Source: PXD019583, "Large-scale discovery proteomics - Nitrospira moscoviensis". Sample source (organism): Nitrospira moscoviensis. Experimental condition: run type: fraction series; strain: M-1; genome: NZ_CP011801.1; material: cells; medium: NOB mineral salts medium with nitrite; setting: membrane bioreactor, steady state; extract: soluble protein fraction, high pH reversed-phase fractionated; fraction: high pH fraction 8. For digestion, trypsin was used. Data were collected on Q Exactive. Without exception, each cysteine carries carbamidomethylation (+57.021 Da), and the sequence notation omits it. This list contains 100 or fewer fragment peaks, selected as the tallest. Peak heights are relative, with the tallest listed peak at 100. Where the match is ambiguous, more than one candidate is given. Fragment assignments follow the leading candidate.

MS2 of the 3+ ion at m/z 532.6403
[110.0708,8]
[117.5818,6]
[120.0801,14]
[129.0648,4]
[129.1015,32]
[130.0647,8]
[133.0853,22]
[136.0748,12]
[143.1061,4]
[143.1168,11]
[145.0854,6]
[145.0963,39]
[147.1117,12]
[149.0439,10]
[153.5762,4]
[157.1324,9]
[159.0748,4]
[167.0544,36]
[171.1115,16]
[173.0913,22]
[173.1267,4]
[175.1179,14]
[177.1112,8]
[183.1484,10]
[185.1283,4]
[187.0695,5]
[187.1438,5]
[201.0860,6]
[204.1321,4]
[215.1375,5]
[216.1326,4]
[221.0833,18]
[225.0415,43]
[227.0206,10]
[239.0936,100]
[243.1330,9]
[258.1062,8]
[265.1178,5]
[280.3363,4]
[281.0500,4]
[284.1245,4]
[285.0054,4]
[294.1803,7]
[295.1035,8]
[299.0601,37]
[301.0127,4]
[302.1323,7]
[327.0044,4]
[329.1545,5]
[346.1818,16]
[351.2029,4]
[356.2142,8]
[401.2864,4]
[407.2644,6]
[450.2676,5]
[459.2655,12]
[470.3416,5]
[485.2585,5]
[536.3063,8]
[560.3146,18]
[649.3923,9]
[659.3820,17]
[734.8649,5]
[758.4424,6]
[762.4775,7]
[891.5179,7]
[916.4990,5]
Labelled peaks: 143.1168 is a2; 145.0854 is y2 2+; 171.1115 is b2; 175.1179 is y1; 329.1545 is y3-NH3; 346.1818 is y3; 459.2655 is y4; 560.3146 is y5; 659.3820 is y6; 758.4424 is y7
Interpretation: VALGEPIGTVVTLGNR, 0.99
Error: -3.2 ppm | Explained intensity: 16% | Backbone bonds with an ion: 8 of 15 | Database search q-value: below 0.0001 | From protein: Uridylate kinase (pyrH, A0A0K2GB29) | Order not fixed by the main ion series: V1-A2, L3-T9
Probable second peptide in the scan: TAEIIELFK/2 at m/z 532.30, with 147.1117 is y1; 173.0913 is b2; 294.1803 is y2; 302.1323 is b3; 407.2644 is y3; 536.3063 is y4; 649.3923 is y5; 762.4775 is y6; 891.5179 is y7